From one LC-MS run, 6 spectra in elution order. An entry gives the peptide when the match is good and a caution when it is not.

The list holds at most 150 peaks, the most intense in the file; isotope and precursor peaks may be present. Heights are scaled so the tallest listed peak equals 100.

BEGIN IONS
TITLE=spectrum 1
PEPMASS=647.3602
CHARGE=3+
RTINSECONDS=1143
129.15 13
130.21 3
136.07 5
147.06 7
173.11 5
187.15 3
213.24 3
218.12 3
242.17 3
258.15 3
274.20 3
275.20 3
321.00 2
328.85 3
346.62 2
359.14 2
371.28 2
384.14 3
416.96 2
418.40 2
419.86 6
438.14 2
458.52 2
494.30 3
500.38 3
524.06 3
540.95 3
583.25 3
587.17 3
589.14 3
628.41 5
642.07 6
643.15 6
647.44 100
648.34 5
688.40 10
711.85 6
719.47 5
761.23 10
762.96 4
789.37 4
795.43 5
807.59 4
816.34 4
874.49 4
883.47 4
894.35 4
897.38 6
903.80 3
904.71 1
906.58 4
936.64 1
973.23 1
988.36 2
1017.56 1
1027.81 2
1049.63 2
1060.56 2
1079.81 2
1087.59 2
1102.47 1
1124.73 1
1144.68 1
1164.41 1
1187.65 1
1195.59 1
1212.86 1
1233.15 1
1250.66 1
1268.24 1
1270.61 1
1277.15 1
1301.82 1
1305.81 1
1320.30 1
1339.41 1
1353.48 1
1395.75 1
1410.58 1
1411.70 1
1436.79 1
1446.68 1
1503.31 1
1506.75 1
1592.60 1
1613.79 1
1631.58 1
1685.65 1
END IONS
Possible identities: unidentified

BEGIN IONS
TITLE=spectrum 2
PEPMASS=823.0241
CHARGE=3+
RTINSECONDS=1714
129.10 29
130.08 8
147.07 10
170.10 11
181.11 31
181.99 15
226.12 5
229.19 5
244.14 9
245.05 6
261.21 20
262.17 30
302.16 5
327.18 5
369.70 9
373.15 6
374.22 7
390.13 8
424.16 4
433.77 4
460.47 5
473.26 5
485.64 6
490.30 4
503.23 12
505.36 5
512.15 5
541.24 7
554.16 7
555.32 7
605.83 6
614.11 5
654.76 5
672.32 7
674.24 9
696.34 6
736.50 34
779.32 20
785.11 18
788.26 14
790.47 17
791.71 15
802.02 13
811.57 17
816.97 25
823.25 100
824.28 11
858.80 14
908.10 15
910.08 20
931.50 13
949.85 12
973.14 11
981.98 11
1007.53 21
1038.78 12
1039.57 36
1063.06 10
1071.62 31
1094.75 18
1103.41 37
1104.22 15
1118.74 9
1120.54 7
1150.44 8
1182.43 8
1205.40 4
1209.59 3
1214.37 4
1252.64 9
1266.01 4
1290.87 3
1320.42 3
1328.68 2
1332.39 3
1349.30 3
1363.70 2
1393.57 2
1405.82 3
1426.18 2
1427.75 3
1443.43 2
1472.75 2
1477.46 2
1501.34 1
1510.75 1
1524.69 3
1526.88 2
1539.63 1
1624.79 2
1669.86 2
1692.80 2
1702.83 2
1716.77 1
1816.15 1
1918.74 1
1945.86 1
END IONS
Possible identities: unknown

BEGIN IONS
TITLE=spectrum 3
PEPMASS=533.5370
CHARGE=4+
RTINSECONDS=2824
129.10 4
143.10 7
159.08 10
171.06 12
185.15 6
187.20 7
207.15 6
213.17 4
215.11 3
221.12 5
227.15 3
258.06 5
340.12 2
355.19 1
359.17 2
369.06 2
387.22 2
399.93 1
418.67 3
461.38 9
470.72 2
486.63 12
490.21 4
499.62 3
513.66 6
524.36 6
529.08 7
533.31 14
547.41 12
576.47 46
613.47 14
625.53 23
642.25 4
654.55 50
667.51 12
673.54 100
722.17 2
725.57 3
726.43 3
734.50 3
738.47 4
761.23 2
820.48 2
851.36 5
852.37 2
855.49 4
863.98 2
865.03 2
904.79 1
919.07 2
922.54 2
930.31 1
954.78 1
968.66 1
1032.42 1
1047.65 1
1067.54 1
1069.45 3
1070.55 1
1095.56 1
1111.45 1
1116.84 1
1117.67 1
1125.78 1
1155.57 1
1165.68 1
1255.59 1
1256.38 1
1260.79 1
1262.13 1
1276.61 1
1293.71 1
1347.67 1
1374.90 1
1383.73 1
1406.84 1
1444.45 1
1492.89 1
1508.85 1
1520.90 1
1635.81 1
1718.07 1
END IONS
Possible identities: {"LGSFSTAAEELARRPGELAR": "95%"}
Labelled peaks: 143.10 = a_2, 171.06 = b_2, 258.06 = b_3, 359.17 = y_3, 490.21 = y_13³⁺, 529.08 = parent-H2O⁴⁺, 547.41 = y_15³⁺, 576.47 = y_16³⁺, 625.53 = y_17³⁺ or y_11-H2O²⁺, 642.25 = y_6, 654.55 = y_18³⁺, 667.51 = b_13²⁺, 673.54 = y_19³⁺, 725.57 = y_13-H2O²⁺, 734.50 = y_13²⁺, 820.48 = y_15²⁺, 863.98 = y_16²⁺

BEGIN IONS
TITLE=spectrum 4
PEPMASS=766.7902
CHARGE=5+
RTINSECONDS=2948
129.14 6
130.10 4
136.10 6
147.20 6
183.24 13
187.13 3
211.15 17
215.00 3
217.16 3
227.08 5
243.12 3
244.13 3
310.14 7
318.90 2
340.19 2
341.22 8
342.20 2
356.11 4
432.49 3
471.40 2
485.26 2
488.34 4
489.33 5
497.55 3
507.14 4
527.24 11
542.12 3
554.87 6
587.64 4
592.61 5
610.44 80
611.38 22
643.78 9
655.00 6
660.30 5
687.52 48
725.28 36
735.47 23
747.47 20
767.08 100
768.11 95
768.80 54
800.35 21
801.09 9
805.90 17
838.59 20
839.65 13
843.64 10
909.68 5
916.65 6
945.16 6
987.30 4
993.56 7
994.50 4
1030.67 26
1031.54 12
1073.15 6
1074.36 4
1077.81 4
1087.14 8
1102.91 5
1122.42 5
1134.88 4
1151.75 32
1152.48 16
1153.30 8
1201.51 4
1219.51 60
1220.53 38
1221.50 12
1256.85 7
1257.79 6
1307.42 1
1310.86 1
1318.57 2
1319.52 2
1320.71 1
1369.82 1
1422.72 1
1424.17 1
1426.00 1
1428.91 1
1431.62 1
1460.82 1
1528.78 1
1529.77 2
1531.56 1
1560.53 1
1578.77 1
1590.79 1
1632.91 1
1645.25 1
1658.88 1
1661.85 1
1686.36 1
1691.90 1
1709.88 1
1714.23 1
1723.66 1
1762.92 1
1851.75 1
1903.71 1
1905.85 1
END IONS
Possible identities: no reliable match

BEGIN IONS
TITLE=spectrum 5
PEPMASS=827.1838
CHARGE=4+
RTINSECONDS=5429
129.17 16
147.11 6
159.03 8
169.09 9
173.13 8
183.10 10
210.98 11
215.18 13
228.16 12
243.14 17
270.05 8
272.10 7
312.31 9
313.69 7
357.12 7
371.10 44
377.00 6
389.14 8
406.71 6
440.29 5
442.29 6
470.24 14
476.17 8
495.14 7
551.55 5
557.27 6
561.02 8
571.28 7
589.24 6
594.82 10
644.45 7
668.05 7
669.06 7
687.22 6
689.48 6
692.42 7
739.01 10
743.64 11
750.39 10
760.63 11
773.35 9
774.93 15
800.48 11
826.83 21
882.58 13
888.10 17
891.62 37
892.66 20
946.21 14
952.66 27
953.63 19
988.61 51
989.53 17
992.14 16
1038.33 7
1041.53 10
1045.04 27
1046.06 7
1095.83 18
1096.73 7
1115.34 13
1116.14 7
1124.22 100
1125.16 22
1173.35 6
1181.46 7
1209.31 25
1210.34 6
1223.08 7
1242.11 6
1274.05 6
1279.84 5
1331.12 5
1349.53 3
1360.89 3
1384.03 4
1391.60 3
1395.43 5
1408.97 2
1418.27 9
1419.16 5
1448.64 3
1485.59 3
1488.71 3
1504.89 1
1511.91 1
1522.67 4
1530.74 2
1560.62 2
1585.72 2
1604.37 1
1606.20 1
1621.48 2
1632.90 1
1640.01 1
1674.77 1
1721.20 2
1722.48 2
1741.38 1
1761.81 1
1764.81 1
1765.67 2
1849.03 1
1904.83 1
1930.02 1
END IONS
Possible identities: no reliable match

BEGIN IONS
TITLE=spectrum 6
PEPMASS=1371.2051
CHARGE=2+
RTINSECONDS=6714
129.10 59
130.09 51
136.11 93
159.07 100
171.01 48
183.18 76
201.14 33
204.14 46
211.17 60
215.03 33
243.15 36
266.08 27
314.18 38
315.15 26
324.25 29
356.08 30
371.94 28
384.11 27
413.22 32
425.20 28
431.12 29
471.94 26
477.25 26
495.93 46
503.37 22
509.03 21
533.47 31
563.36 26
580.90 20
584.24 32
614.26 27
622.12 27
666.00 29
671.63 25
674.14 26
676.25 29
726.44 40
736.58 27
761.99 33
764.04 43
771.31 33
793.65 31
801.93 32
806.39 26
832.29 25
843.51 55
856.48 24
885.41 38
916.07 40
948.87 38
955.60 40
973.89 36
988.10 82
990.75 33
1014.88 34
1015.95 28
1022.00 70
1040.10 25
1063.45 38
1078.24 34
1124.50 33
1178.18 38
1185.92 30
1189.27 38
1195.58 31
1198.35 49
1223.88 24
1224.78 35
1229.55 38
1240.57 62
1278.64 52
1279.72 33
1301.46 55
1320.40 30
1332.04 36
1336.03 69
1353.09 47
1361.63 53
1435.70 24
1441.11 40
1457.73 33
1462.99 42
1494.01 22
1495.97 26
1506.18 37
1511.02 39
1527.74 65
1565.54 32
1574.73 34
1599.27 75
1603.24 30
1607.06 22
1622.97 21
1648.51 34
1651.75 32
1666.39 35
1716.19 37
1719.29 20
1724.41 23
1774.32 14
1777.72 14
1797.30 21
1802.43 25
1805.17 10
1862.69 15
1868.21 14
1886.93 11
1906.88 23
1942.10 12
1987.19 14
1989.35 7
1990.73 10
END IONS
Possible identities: no peptide assigned

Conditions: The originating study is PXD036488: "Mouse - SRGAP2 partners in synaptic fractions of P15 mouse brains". Source species: Mus musculus. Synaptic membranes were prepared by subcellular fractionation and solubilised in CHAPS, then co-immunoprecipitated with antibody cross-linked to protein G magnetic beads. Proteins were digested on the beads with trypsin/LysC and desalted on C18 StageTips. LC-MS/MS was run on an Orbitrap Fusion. Sample details: strain: Swiss; material: brain synaptic membrane fraction; time: postnatal day 15; extract: co-immunoprecipitation, on-bead tryptic digest. The protease here was trypsin. Peptides were fragmented with HCD and the spectra were recorded on Orbitrap Fusion. Fragment tolerance: 0.5 m/z.